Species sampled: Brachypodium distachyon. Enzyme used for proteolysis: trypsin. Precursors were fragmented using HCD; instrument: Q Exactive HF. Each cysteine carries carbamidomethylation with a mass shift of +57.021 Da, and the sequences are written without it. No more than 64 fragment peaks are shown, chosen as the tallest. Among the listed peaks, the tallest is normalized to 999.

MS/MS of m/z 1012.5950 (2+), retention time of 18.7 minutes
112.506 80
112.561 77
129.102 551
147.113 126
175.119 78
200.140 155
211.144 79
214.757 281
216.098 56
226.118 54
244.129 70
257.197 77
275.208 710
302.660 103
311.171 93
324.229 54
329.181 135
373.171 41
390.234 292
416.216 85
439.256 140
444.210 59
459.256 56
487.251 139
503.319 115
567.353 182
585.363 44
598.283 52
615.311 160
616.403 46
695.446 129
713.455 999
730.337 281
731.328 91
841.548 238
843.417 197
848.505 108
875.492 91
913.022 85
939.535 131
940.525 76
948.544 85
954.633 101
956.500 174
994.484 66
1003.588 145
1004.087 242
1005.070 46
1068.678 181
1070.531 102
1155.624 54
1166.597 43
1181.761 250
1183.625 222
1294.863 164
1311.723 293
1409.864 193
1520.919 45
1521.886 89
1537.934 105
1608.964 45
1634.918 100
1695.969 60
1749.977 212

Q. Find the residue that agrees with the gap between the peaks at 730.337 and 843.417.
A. The difference is 113.080, which corresponds to leucine or isoleucine (L/I), residue mass 113.084.

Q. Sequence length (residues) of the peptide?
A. Residues: 18.

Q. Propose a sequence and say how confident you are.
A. AKESAQDILNLKPLIDKK (secure, 99%)

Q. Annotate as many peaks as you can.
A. y1-H2O at 129.102, y1 at 147.113, b2 at 200.140, internal PL at 211.144, internal DK at 244.129, y2-H2O at 257.197, y2 at 275.208, b3-H2O at 311.171, internal PLI at 324.229, b3 at 329.181, y3 at 390.234, b4 at 416.216, internal PLID at 439.256, a5 at 459.256, b5 at 487.251, y4 at 503.319, internal PLIDK at 567.353, b6-NH3 at 598.283, b6 at 615.311, y5 at 616.403, y6-H2O at 695.446, y6 at 713.455, b7 at 730.337, y7 at 841.548, b8 at 843.417, y15²⁺ at 848.505, b16²⁺ at 875.492, y16²⁺ at 913.022, b17²⁺ at 939.535, y8 at 954.633, b9 at 956.500, precursor-H2O²⁺ at 1003.588, precursor-NH3²⁺ at 1004.087, y9 at 1068.678, b10 at 1070.531, b11-NH3 at 1166.597, y10 at 1181.761, b11 at 1183.625, y11 at 1294.863, b12 at 1311.723, y12 at 1409.864, y13-NH3 at 1520.919, y13 at 1537.934, y14 at 1608.964, b16 at 1749.977

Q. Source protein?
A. Uncharacterized protein (BRADI_1g25430v3, A0A2K2DL14), residues 172 to 189.